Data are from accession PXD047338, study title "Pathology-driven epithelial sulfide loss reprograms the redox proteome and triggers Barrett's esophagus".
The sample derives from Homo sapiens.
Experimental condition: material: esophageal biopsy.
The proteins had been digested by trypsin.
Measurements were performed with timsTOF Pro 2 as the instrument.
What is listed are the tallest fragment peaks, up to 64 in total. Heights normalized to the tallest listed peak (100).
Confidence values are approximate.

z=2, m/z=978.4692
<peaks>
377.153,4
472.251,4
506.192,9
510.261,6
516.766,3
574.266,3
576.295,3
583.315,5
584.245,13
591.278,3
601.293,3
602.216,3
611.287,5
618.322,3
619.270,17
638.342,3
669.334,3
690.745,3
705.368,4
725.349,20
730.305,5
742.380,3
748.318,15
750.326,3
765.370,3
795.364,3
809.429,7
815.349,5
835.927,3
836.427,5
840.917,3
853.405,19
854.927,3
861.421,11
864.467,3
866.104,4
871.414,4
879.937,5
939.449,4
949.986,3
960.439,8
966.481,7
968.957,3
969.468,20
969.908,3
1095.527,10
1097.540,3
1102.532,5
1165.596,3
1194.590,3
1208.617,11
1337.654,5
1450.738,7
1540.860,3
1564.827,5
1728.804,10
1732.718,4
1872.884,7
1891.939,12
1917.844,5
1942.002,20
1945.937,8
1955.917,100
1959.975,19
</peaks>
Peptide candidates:
1. TM(ox)QELEIELQSQLSM(diox)K [85%]
2. anything else [15%]
Chemical formula: C80H138N20O32S2
Theoretical neutral mass: 1954.9227 Da
Explained intensity: 52%
Protein: Keratin, type I cytoskeletal 15 (KRT15, P19012)
Protein positions: 328-343
Precursor neutral mass: 1954.924 Da
Residues the ladder does not order: T1-Q3, S11-Q12, L13-K16
Explained peaks: 510.261 -> y4+, 725.349 -> y6+, 853.405 -> y7+, 966.481 -> y8+, 1095.527 -> y9+, 1208.617 -> y10+, 1337.654 -> y11+, 669.334 -> y11++, 1450.738 -> y12+, 377.153 -> b3+, 506.192 -> b4+, 619.270 -> b5+, 748.318 -> b6+, 730.305 -> b6-H2O+, 591.278 -> a5+, 969.468 -> p-H2O++, 1955.917 -> p+